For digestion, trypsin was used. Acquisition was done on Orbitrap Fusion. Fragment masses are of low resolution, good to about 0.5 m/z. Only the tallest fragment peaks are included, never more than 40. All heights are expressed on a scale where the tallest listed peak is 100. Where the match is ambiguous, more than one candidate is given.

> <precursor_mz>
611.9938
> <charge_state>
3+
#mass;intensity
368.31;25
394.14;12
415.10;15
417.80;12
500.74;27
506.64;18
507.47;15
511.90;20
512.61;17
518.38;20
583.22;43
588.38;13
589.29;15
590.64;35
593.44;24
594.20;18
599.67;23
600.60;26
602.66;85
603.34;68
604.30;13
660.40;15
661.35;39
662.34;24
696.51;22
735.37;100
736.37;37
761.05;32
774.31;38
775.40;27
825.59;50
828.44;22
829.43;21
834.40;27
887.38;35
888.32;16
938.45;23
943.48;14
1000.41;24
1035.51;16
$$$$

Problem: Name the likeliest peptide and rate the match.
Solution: SPEEALM(ox)ILVPEAYKK
Reliability: 99%

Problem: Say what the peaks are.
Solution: 735.37 y6 | 368.31 y6++ | 834.40 y7 +V | 417.80 y7++ | 661.35 y11++ | 696.51 y12++ +A | 761.05 y13++ +E | 825.59 y14++ +E | 583.22 y15+++ +P | 774.31 b7 | 887.38 b8 +I | 1000.41 b9 +L | 500.74 b9++ | 736.37 y6 M+1 | 888.32 b8 M+1

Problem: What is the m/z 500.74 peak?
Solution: The peak at m/z 500.74 belongs to b9++, i.e. the first 9 residues (SPEEALMIL), charge 2+.

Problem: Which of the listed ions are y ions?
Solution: y6, y7, y11, y12, y13, y14 and y15.

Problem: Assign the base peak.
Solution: At m/z 735.37 the ion is y6, which denotes the last 6 residues (PEAYKK), charge 1+.